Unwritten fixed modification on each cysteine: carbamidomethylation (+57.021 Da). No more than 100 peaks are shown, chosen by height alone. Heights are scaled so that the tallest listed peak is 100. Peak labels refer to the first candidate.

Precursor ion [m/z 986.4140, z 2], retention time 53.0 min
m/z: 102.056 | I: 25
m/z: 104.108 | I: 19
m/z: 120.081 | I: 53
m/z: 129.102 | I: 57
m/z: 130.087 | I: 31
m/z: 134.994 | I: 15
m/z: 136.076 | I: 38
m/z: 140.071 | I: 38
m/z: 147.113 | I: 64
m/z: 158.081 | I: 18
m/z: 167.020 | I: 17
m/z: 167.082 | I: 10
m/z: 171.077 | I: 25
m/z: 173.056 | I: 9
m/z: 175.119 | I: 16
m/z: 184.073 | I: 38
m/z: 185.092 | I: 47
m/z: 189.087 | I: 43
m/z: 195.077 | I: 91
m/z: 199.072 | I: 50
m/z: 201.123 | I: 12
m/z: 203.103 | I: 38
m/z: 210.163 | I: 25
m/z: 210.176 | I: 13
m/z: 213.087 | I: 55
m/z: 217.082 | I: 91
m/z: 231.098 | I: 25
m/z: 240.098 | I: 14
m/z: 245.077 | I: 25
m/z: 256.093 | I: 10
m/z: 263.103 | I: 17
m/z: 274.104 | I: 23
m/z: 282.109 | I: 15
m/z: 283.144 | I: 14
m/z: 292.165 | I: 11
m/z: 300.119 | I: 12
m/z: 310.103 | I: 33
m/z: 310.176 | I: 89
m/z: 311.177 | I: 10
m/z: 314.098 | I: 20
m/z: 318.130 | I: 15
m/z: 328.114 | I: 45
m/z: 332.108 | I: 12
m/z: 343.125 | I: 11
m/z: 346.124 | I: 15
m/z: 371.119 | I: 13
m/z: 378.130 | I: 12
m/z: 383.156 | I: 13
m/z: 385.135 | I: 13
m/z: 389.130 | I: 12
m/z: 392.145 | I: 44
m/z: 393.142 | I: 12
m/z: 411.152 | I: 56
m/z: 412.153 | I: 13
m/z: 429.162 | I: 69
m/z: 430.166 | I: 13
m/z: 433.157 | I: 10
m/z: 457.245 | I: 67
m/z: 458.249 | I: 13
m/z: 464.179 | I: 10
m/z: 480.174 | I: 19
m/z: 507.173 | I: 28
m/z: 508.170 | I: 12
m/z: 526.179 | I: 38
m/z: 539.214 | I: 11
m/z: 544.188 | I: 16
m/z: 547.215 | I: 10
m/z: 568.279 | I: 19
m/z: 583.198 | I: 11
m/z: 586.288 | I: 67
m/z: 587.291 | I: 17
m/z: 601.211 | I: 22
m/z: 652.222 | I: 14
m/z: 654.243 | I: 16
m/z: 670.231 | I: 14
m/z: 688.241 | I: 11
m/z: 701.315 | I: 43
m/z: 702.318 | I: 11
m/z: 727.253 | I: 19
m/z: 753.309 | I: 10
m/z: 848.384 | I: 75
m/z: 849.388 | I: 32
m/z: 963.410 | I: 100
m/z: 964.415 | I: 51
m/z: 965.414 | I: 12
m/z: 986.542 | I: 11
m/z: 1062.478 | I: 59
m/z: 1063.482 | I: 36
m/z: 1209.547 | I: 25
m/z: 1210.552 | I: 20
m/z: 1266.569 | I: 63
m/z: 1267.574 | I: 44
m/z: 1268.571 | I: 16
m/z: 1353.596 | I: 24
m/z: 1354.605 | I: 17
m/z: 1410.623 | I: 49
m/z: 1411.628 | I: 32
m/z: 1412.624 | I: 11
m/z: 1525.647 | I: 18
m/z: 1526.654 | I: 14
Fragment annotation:
m/z 147.113: y1 +K
m/z 310.176: y2 +Y
m/z 457.245: y3 +F
m/z 586.288: y4 +E
m/z 701.315: y5 +D
m/z 848.384: y6 +F
m/z 963.410: y7 +D
m/z 1062.478: y8 +V
m/z 1209.547: y9 +F
m/z 1266.569: y10 +G
m/z 1353.596: y11 +S
m/z 1410.623: y12 +G
m/z 1525.647: y13 +D
m/z 231.098: b2 +ET
m/z 346.124: b3 +D
m/z 129.102: y1-18
m/z 130.087: y1-17
m/z 292.165: y2-18
m/z 568.279: y4-18
m/z 213.087: b2-18
m/z 328.114: b3-18
m/z 429.162: b4-18
m/z 544.188: b5-18
m/z 601.211: b6-18
m/z 688.241: b7-18
m/z 102.056: a1
m/z 203.103: a2
m/z 318.130: a3
m/z 173.056: int(DG)
m/z 189.087: int(TD-28)
m/z 199.072: int(TD-18)
m/z 217.082: int(TD)
m/z 245.077: int(DE)
m/z 256.093: int(TDG-18)
m/z 263.103: int(DF)
m/z 274.104: int(TDG)
m/z 314.098: int(DTD-18)
m/z 332.108: int(DTD)
m/z 378.130: int(DFD)
m/z 389.130: int(DTDG)
m/z 392.145: int(FDE)
m/z 433.157: int(TDTD)
m/z 507.173: int(DFDE)
m/z 539.214: int(FDEF)
m/z 120.081: immonium F
m/z 136.076: immonium Y
m/z 311.177: y2 13C
m/z 430.166: b4-18 13C
m/z 458.249: y3 13C
m/z 587.291: y4 13C
m/z 702.318: y5 13C
m/z 849.388: y6 13C
m/z 964.415: y7 13C
m/z 965.414: y7 13C2
m/z 1063.482: y8 13C
m/z 1210.552: y9 13C
m/z 1267.574: y10 13C
m/z 1268.571: y10 13C2
m/z 1354.605: y11 13C
m/z 1411.628: y12 13C
m/z 1412.624: y12 13C2
m/z 1526.654: y13 13C
Top hit: ETDTDGSGFVDFDEFYK
Reliability: secure
Mods: none
Elemental formula: C88H118N18O34
Monoisotopic mass: 1970.8058 Da
Precursor error: +3.9 ppm
Matched intensity: 72%
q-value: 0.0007
Order not shown by the fragments: E1-T2

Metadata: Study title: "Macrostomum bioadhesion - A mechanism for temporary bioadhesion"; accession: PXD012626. The sample was prepared from Macrostomum lignano. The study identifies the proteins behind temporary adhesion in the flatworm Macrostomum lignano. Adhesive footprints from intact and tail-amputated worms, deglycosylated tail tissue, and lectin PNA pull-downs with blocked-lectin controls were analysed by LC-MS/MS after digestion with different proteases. Experimental condition: strain: DV1. The proteins underwent trypsin digestion. Instrument: Q Exactive (fragmentation by HCD).